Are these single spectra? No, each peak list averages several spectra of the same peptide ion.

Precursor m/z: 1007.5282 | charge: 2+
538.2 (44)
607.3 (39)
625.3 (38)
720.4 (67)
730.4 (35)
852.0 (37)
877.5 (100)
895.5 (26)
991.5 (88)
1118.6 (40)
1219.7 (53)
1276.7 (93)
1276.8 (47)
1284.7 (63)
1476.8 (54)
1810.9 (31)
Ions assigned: 730.4 (y7) | 877.5 (y8 +F) | 1118.6 (y10 +LQ) | 1219.7 (y11 +T) | 1276.7 (y12 +G) | 1476.8 (y14 +SL) | 852.0 (y16^2 +PE) | 895.5 (y17^2 +S) | 538.2 (b5) | 625.3 (b6 +S) | 1284.7 (b12) | 1810.9 (b17) | 607.3 (b6-H2O) | 720.4 (b7-H2O) | 991.5 (b10-H2O)
Candidate sequences:
1) Q[Gln->pyro-Glu]LSPESLGTLQFGELNLGK, probability 99%
Modifications: cyclisation to pyroglutamate on Q1 | Formula: C90H144N22O30 | Monoisotopic mass: 2013.0419 Da | Bond coverage: 10 of 18 | Protein match: Microtubule-associated protein 1A (Map1a, P34926) | Protein's organism: Rattus norvegicus | Order not fixed by the main ion series: Q1-L2, P4-E5, L10-Q11, G13-L17, G18-K19

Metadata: Taxon: Rattus norvegicus. Dissociation method: CID. Fragment tolerance: 0.5 m/z.